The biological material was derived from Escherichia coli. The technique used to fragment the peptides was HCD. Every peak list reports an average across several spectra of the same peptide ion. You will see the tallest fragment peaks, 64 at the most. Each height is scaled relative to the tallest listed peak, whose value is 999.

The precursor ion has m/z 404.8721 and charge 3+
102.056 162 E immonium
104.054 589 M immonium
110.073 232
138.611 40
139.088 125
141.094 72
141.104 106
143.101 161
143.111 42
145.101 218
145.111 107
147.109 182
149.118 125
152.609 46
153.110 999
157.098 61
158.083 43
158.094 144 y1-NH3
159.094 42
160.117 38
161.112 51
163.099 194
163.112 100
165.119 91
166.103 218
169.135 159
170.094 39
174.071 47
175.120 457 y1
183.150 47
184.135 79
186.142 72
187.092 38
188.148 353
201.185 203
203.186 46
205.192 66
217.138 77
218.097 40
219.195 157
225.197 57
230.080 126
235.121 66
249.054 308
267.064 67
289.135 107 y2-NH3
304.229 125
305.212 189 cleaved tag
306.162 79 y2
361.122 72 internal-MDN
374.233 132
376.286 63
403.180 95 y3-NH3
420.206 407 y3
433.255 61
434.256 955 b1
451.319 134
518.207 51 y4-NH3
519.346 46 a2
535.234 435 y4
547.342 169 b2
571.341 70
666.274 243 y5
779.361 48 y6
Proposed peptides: {"[iTRAQ8plex]-ELMDNMR": 0.99}
Molecular formula: C42[13C]7H85N14[15N]O16S2
Monoisotopic mass: 1211.5945 Da
Share of listed intensity explained: 42%
Backbone bonds with an ion: 6 of 6
From protein: Trigger factor (tig, P0A850)
Residues the ladder does not order: none